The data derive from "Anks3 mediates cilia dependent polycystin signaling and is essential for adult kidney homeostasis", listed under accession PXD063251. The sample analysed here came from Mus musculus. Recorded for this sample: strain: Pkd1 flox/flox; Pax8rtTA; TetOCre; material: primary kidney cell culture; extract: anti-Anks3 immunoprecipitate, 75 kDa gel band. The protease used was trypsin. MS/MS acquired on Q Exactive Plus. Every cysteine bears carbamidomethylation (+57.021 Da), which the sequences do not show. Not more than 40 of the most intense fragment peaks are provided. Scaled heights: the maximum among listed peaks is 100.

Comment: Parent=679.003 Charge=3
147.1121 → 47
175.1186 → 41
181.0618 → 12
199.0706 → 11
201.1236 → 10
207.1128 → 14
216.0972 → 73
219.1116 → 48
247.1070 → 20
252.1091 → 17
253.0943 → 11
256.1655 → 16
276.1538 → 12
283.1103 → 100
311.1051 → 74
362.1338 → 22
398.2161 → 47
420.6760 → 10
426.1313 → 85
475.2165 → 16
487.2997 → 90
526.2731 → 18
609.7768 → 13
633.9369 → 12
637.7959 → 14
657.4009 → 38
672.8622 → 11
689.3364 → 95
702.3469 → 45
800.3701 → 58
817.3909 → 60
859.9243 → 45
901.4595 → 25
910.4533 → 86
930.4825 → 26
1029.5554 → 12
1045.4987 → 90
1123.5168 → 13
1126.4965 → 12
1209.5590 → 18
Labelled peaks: y1 = 147.1121; y4 = 487.2997; y6 = 657.4009; y8 = 901.4595; y9 = 1029.5554; y12++ = 672.8622; y16++ = 859.9243; y17++ = 910.4533; b2 = 216.0972; b2-NH3 = 199.0706
Peptide: SQTSTADSDLKEDGIPSRK
How sure: probable
Elemental formula: C82H139N25O35 | Monoisotopic mass: 2033.9865 Da | Intensity explained: 30%